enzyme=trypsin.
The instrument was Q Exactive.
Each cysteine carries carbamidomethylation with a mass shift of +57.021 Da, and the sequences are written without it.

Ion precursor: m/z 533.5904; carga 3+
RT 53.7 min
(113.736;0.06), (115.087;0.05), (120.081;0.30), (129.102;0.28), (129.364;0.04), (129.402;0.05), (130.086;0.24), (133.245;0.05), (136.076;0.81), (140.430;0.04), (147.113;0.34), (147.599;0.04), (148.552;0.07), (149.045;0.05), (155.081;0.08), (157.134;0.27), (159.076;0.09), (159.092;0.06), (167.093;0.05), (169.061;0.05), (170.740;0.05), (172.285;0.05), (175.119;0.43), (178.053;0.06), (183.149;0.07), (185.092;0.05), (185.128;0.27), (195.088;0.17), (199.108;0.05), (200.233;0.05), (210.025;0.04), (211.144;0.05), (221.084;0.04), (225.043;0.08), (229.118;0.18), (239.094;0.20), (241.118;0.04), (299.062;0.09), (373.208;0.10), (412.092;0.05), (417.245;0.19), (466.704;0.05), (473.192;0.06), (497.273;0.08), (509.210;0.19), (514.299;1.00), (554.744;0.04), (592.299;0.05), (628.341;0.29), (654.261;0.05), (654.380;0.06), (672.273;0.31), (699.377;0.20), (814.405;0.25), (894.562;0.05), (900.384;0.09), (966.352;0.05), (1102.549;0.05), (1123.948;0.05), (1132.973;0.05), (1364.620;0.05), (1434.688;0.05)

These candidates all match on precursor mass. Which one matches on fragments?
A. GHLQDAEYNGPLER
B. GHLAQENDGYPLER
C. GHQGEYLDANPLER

Choose C, GHQGEYLDANPLER.

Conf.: 99%
Annotated peaks:
  175.119 y1
  417.245 y3
  514.299 y4
  628.341 y5
  699.377 y6
  814.405 y7
  195.088 b2
  509.210 b5
  672.273 b6
  900.384 b8
  497.273 y4-17
  654.261 b6-18
  167.093 a2
  183.149 int. PL-28
  211.144 int. PL
  229.118 int. LD
  136.076 imm. Y